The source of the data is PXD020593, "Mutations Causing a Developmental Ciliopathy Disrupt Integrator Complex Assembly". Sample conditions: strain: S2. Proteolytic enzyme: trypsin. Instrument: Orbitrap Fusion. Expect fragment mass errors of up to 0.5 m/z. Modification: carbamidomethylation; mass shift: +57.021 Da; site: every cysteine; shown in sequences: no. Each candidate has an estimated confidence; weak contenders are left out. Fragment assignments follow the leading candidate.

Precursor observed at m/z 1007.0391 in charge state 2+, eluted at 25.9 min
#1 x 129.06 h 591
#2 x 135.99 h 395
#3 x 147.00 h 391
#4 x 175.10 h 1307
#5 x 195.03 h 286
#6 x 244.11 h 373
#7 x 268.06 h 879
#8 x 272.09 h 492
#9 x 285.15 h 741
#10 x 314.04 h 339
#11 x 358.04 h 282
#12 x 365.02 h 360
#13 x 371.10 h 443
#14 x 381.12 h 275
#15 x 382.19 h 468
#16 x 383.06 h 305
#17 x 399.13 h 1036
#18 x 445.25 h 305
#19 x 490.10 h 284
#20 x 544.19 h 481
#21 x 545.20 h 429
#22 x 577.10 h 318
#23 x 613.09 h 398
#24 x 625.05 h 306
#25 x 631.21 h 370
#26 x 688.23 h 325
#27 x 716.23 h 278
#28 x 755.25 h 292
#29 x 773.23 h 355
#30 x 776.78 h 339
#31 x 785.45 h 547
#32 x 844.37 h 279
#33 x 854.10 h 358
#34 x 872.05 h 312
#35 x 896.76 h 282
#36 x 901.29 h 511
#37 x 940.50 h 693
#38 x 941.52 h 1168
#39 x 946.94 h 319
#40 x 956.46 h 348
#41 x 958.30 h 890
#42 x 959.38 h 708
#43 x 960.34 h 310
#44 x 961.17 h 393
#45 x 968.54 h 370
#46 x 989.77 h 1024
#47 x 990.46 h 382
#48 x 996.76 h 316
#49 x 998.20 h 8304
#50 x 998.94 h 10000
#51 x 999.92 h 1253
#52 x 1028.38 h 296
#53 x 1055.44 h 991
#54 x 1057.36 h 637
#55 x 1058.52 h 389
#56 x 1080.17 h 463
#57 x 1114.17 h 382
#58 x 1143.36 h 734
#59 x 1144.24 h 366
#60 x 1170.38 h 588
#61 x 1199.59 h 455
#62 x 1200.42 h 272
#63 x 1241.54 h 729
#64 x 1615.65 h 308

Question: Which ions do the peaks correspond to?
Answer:
y1 +R: 175.10
y4 +QQL: 544.19
y7 +PME: 901.29
y8 +G: 958.30
y9 +V: 1057.36
y11 +AL: 1241.54
b2 +QR: 285.15
b8: 956.46
b9 +V: 1055.44
b2-NH3: 268.06
b3-H2O: 381.12
b3-NH3: 382.19
b6-NH3: 755.25
a3: 371.10
a5: 631.21
b3 or y3-NH3: 399.13
precursor-H2O²⁺: 998.20
precursor-NH3²⁺: 998.94
Y immonium: 135.99
y9+i: 1058.52

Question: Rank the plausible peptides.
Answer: QRNPYLALVGPMEQQLR
Match probability: 0.99

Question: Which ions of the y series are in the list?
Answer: y1, y4, y7, y8, y9 and y11.